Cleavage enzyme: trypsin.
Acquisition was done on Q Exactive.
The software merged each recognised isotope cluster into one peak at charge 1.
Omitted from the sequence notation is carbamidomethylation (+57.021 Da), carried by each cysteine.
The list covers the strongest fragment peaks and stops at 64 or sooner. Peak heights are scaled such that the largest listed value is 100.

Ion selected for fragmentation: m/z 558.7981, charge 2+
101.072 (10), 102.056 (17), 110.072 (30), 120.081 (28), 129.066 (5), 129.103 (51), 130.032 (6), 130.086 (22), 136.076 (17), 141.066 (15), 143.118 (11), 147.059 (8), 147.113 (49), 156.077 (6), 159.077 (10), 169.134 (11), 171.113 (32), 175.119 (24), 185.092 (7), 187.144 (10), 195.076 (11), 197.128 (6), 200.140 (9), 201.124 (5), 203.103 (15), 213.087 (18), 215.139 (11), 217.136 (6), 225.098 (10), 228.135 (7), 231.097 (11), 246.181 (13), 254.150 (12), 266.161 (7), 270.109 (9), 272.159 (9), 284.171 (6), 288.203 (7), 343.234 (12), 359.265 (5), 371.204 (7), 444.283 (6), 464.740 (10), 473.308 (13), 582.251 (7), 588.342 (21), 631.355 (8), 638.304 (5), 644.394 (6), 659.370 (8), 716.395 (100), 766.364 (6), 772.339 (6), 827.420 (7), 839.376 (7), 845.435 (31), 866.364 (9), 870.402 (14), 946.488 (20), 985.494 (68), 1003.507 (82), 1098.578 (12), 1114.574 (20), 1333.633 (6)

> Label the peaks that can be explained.
147.113 -> y_1 +K | 246.181 -> y_2 +V | 359.265 -> y_3 +L | 473.308 -> y_4 +N | 588.342 -> y_5 +D | 659.370 -> y_6 +A | 716.395 -> y_7 +G | 845.435 -> y_8 +E | 946.488 -> y_9 +T | 1003.507 -> y_10 +G | 171.113 -> b_2 +IG | 272.159 -> b_3 +T | 129.103 -> y_1-H2O | 130.086 -> y_1-NH3 | 827.420 -> y_8-H2O | 464.740 -> y_9-H2O^2 | 985.494 -> y_10-H2O | 254.150 -> b_3-H2O | 143.118 -> a_2 | 101.072 -> internal-GA-CO | 129.066 -> internal-GA | 141.066 -> internal-GT-H2O | 159.077 -> internal-GT | 200.140 -> internal-NL-CO | 203.103 -> internal-TE-CO | 213.087 -> internal-TE-H2O | 228.135 -> internal-NL | 231.097 -> internal-TE | 102.056 -> imm. E

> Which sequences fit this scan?
IGTEGADNLVK, probability 99%

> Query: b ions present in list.
b2 and b3.

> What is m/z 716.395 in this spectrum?
That peak, m/z 716.395, is y_7: the last 7 residues (GADNLVK), charge 1+.

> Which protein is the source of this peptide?
Acidic phosphatase, putative (Tb05.30F7.630, Q57VF1), residues 54 to 64.

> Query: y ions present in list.
y1, y2, y3, y4, y5, y6, y7, y8, y9 and y10.